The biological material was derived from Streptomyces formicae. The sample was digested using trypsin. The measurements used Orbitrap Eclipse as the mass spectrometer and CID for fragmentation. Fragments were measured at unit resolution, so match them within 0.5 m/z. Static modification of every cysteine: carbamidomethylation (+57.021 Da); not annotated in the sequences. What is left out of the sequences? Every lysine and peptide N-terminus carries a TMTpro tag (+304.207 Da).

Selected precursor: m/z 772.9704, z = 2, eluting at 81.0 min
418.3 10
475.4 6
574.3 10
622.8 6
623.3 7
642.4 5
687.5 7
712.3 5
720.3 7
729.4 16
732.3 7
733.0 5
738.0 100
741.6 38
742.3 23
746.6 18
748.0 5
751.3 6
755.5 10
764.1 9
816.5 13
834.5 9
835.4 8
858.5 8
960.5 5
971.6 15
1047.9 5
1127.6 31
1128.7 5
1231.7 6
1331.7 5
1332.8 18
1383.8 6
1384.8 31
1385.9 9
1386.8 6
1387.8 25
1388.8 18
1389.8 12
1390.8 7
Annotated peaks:
m/z 418.3: b1
m/z 475.4: b2
m/z 574.3: b3
m/z 642.4: y6
m/z 687.5: b4
m/z 712.3: y7-NH3
m/z 729.4: y7
m/z 764.1: p-H2O²⁺
m/z 816.5: b5
m/z 858.5: y8
m/z 960.5: b7
m/z 971.6: y9
m/z 1127.6: y11
Ranking:
- LGVLESGPVTIR (secure)
Chemical formula: C63[13C]7H122N16[15N]2O20 | Precursor mass error: +0.3 ppm | Matched intensity: 26% | Bonds covered: 7 of 11 | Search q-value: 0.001 | From protein: ATP synthase epsilon chain (atpC, A0A291QFD2) | Precursor neutral mass: 1543.926 Da | Peptide ends: one end was not made by the enzyme | Stretches of unproven order: P8-R12